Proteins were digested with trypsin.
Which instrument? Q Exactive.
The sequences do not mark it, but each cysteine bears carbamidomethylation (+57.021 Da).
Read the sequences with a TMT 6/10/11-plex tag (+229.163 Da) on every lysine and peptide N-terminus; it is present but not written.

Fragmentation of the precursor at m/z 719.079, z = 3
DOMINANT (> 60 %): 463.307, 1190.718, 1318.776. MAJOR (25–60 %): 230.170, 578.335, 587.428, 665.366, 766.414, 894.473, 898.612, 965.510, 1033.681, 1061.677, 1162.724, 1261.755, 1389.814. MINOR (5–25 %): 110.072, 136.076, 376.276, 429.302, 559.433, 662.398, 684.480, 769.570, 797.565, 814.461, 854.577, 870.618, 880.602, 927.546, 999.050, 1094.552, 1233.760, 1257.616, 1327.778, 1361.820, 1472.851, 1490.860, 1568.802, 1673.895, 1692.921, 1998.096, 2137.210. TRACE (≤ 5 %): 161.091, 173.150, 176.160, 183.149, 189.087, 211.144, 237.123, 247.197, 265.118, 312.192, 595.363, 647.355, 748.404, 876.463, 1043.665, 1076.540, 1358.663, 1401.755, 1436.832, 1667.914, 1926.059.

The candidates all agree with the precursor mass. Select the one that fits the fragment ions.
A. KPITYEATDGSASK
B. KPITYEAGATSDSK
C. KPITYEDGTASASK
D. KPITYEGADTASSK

Answer: B

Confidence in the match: almost certain, 99%
Fragment annotation:
376.28  y1
463.31  y2
578.34  y3
665.37  y4
766.41  y5
894.47  y7
965.51  y8
1094.55  y9
1257.62  y10
1358.66  y11
1568.80  y13
587.43  b1
684.48  b2
797.57  b3
898.61  b4
1061.68  b5
1190.72  b6
1261.76  b7
1318.78  b8
1389.81  b9
1490.86  b10
1692.92  b12
647.36  y4-H2O
748.40  y5-H2O
876.46  y7-H2O
1076.54  y9-H2O
880.60  b4-H2O
1043.67  b5-H2O
1472.85  b10-H2O
559.43  a1
769.57  a3
870.62  a4
1033.68  a5
1162.72  a6
1233.76  a7
1361.82  a9
161.09  int(TS-CO)
183.15  int(PI-CO)
189.09  int(TS)
211.14  int(PI)
237.12  int(TY-CO)
265.12  int(TY)
312.19  int(PIT)
136.08  immonium Y
230.17  whole tag